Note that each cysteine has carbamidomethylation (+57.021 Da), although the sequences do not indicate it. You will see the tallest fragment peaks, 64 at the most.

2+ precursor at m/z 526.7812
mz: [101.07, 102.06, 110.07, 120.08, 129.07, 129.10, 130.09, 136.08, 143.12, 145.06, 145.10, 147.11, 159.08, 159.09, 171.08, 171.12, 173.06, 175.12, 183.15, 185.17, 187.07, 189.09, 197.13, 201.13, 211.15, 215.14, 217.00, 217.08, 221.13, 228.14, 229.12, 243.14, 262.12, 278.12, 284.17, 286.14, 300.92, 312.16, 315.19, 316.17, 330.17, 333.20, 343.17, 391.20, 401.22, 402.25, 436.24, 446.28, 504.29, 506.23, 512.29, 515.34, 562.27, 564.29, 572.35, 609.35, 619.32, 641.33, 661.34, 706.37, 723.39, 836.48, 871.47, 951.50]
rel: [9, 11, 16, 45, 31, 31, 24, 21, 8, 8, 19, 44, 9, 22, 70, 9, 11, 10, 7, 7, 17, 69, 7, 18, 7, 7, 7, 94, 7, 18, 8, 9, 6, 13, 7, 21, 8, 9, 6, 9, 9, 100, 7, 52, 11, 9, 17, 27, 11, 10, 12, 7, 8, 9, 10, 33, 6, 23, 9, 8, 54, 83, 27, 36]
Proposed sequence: TDLNYLWK, probability 99%
Elemental formula: C50H73N11O14
Calculated mass: 1051.5338 Da
Mass error: +13.3 ppm
Intensity explained: 60%
Protein: Uncharacterized protein (RAK27_05100, A0AAW9JTT9)
Peaks accounted for: 129.10 y(1)-H2O, 130.09 y(1)-NH3, 136.08 immonium Y, 147.11 y(1), 159.09 immonium W, 189.09 a(2), 201.13 internal DL-CO, 217.08 b(2), 228.14 internal LN, 229.12 internal DL, 278.12 internal NY, 312.16 b(3)-H2O, 315.19 y(2)-H2O, 316.17 y(2)-NH3, 330.17 b(3), 333.20 y(2), 343.17 internal DLN, 391.20 internal LNY, 446.28 y(3), 504.29 internal LNYL, 609.35 y(4), 706.37 y(5)-NH3, 723.39 y(5), 836.48 y(6), 951.50 y(7)

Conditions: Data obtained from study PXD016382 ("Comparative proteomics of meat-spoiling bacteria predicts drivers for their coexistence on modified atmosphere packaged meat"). The sample: material: bacterial cells; medium: meat simulation medium; time: exponential growth phase. The sample was digested using trypsin. Measured on Q Exactive HF-X (HCD).